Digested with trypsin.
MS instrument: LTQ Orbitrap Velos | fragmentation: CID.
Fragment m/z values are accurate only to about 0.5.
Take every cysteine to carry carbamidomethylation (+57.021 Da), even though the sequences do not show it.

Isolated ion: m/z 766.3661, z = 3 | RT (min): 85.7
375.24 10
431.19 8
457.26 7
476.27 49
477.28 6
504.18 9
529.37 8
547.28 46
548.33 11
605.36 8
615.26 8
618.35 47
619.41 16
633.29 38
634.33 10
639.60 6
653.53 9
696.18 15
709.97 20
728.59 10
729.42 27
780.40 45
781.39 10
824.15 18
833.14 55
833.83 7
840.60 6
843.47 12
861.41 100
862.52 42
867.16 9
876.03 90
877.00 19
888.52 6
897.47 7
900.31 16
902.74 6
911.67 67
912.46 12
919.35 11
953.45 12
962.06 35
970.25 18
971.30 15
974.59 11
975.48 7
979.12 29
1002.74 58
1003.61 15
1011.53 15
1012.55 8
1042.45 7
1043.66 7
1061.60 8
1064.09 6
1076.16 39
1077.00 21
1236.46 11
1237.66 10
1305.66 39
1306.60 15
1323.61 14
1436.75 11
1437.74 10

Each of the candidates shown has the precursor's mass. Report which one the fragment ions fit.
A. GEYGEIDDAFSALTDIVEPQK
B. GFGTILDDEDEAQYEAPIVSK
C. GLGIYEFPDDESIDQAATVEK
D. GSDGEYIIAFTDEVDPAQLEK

GLGIYEFPDDESIDQAATVEK, candidate C. Matched b and y ions per candidate: 3 for A, 2 for B, 21 for C and 2 for D.

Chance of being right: 0.99
Interpreted peaks:
y3: 375.24
y4: 476.27
y5: 547.28
y6: 618.35
y8: 861.41
y8++: 431.19
y9: 974.59
y10: 1061.60
y12: 1305.66
y15++: 833.14
y16++: 897.47
y17++: 979.12
y19++: 1064.09
b5: 504.18
b6: 633.29
b7: 780.40
b11: 1236.46
b12: 1323.61
b13: 1436.75
b15++: 840.60
b16++: 876.03
b17++: 911.67
b18++: 962.06
b19++: 1011.53
b20++: 1076.16
y5-H2O: 529.37
y7-NH3: 729.42
y8-H2O: 843.47
y16-H2O++: 888.52
b6-H2O: 615.26
b13-H2O++: 709.97
b19-H2O++: 1002.74
a6: 605.36
y12++ or b12-H2O++: 653.53
y4 isotope: 477.28
y5 isotope: 548.33
y6 isotope: 619.41
b6 isotope: 634.33
b7 isotope: 781.39
y8 isotope: 862.52
y9 isotope: 975.48
y12 isotope: 1306.60
b13 isotope: 1437.74